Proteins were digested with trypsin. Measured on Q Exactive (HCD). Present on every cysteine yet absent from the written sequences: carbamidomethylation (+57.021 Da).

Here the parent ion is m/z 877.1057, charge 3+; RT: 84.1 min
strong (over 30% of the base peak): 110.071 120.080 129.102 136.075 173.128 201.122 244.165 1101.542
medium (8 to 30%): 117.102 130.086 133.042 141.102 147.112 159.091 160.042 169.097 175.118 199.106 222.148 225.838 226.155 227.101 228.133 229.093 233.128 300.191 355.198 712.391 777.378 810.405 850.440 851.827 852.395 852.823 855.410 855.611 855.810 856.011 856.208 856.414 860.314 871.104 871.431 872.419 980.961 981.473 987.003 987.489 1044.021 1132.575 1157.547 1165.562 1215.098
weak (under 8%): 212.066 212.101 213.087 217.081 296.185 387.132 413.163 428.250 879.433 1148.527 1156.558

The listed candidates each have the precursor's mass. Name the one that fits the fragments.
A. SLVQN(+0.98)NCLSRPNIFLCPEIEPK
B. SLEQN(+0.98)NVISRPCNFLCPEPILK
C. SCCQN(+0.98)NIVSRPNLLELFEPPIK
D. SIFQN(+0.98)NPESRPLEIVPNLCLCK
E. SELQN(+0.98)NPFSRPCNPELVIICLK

Candidate A, SLVQN(+0.98)NCLSRPNIFLCPEIEPK. How many b and y ions does each candidate match? 14 for A, 4 for B, 1 for C, 3 for D and 2 for E.

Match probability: 90%
Not ruled out: SLVQNN(+0.98)CLSRPNIFLCPEIEPK	10%
Peak labels, taking the likeliest candidate: 147.112 is y1; 244.165 is y2; 712.391 is y6; 872.419 is y7; 1132.575 is y9; 850.440 is y14++; 987.003 is y16++; 1044.021 is y17++; 1101.542 is y18++; 1165.562 is y19++; 777.378 is y19+++; 1215.098 is y20++; 810.405 is y20+++; 201.122 is b2; 300.191 is b3; 428.250 is b4; 129.102 is y1-H2O; 130.086 is y1-NH3; 226.155 is y2-H2O; 355.198 is y3-H2O; 1156.558 is b10-NH3; 173.128 is a2; 871.104 is p-H2O+++; 871.431 is p-NH3+++; 199.106 is internal PE-CO; 212.101 is internal PN; 227.101 is internal PE; 228.133 is internal VQ; 387.132 is internal CPE; 120.080 is immonium F; 133.042 is immonium C(cam)